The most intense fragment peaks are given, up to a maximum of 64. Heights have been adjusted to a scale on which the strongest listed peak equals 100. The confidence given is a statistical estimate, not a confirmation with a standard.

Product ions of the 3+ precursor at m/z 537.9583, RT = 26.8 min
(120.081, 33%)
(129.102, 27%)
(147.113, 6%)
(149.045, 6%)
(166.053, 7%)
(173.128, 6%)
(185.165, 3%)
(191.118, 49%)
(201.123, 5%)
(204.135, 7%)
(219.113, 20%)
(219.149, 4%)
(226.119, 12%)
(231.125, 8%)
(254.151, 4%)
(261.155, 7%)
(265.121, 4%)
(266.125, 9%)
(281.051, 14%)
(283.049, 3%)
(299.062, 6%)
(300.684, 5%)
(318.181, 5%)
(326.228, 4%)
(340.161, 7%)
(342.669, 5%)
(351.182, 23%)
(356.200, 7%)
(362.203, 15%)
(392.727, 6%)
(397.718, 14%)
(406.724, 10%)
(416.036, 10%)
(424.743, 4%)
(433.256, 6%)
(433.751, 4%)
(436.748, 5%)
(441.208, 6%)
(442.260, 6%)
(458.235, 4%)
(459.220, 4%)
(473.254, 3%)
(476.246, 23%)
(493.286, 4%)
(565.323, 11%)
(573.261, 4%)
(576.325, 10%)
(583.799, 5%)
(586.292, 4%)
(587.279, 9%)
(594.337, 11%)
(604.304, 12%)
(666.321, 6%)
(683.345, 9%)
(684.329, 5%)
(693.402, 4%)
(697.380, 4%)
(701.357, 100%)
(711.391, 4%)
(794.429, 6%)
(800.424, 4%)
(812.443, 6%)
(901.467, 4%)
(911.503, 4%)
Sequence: AFVKHQTVPQNTGGK
Match probability: 0.99
Modified residues: none
Mass error: +0.1 ppm
Backbone bonds with an ion: 12 of 14
Neutral mass: 1610.853 Da
Order not shown by the fragments: A1-F2, H5-Q6
Explained peaks:
147.113,y1
204.135,y2
261.155,y3
362.203,y4
476.246,y5
604.304,y6
701.357,y7
351.182,y7^2
800.424,y8
901.467,y9
583.799,y11^2
697.380,y13^2
219.113,b2
318.181,b3
711.391,b6
356.200,b6^2
812.443,b7
406.724,b7^2
911.503,b8
129.102,y1-18
458.235,y5-18
459.220,y5-17
586.292,y6-18
587.279,y6-17
683.345,y7-18
684.329,y7-17
342.669,y7-17^2
565.323,b5-18
794.429,b7-18
397.718,b7-18^2
191.118,a2
173.128,internal TV-28
201.123,internal TV
226.119,internal PQ
266.125,internal HQ
340.161,internal PQN
441.208,internal PQNT
493.286,internal VKHQ
120.081,imm. F

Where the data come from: The sample derives from Homo sapiens. Recorded for this sample: clinical group: histologically normal; time: adult; material: gallbladder; extract: basic reversed-phase peptide fractionation; method: basic reversed-phase fractionation, LTQ Orbitrap Elite; fraction: 03. For these spectra the fragmentation method was HCD.